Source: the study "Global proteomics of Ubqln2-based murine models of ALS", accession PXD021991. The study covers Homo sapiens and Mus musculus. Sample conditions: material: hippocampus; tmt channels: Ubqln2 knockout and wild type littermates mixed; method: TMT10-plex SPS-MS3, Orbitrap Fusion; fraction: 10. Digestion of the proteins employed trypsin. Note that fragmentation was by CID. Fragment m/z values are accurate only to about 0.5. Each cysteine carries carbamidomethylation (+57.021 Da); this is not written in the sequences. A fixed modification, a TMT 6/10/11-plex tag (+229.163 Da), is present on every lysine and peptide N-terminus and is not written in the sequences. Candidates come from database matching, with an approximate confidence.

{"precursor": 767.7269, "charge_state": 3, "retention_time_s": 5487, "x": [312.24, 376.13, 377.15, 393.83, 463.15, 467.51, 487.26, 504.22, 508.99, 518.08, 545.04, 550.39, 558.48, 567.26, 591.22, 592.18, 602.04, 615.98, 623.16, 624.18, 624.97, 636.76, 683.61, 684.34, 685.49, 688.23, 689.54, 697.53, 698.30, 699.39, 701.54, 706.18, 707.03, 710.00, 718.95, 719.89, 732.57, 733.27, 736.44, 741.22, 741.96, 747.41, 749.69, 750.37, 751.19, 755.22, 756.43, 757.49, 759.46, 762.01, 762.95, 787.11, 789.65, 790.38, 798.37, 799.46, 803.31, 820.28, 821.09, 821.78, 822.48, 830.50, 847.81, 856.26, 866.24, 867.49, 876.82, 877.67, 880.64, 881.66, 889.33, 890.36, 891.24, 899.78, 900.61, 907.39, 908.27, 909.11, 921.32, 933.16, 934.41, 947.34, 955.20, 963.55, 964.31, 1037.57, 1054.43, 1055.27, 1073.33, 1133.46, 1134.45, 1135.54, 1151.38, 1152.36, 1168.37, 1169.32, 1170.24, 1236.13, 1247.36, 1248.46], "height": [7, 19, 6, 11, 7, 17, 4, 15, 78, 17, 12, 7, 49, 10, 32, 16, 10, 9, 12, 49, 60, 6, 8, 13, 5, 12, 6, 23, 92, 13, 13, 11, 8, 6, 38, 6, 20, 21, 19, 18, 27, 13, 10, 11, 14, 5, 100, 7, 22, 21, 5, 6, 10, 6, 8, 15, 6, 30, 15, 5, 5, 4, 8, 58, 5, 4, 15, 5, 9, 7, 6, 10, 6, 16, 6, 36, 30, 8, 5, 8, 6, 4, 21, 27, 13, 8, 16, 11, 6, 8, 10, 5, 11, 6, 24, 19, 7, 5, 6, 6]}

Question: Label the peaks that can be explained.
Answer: 376.13 (y1+) | 504.22 (y2+) | 591.22 (y3+) | 706.18 (y4+) | 820.28 (y5+) | 907.39 (y6+) | 1054.43 (y7+) | 1168.37 (y8+) | 623.16 (b3+) | 393.83 (b4++) | 1133.46 (b7+) | 567.26 (b7++) | 624.18 (b8++) | 698.30 (b9++) | 741.22 (b10++) | 798.37 (b11++) | 856.26 (b12++) | 688.23 (y4-H2O+) | 803.31 (y5-NH3+) | 889.33 (y6-H2O+) | 1151.38 (y8-NH3+) | 890.36 (y6-NH3+ or b13-H2O++) | 963.55 (b14++ or y14-H2O++) | 377.15 (y1+ iso1) | 592.18 (y3+ iso1) | 821.09 (y5+ iso1) | 1055.27 (y7+ iso1) | 1152.36 (y8-NH3+ iso1) | 1169.32 (y8+ iso1)

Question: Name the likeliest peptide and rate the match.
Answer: QQHYFTVNFSNDSQK
Match confidence: 0.99

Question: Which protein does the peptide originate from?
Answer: Ras-specific guanine nucleotide-releasing factor 1 (Rasgrf1, P27671, Mus musculus), residues 92 to 106.

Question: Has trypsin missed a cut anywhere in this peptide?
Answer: No site was missed.

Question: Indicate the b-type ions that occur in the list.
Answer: b3, b4, b7, b8, b9, b10, b11 and b12.

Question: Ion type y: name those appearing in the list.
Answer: y1, y2, y3, y4, y5, y6, y7 and y8.